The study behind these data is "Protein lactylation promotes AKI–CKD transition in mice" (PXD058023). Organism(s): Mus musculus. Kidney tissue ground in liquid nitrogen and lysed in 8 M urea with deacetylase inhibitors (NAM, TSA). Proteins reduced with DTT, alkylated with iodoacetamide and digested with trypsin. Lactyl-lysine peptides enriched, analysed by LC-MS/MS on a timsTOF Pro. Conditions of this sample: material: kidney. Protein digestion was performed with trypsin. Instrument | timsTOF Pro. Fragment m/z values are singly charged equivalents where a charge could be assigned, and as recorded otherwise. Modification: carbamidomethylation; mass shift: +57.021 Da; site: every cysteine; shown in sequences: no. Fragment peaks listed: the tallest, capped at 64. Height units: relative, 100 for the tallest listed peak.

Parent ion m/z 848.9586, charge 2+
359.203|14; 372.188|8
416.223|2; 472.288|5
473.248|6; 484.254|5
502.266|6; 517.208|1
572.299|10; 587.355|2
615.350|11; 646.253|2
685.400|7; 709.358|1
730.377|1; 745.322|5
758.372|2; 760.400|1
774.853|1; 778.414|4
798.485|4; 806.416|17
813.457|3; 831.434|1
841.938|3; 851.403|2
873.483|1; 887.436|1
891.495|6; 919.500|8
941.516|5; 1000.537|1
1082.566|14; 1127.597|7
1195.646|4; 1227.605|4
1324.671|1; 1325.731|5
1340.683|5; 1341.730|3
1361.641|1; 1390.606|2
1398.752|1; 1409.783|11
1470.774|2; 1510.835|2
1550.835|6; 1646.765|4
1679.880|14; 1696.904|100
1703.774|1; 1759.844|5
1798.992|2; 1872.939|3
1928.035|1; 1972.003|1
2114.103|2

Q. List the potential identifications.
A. WTK(+86.04)IYLPHSLPQQ, probable, 90%

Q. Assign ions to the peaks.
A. 372.188 y3; 484.254 b3-H2O; 502.266 b3; 572.299 y5; 587.355 a4; 615.350 b4; 709.358 y6; 760.400 b5-H2O; 778.414 b5; 806.416 y7; 873.483 b6-H2O; 891.495 b6; 919.500 y8; 1082.566 y9; 1195.646 y10; 1325.731 b10; 1409.783 y11; 1510.835 y12; 1550.835 b12; 1696.904 parent

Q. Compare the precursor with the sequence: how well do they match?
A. The error is +2.5 ppm, given a calculated m/z of 848.9565.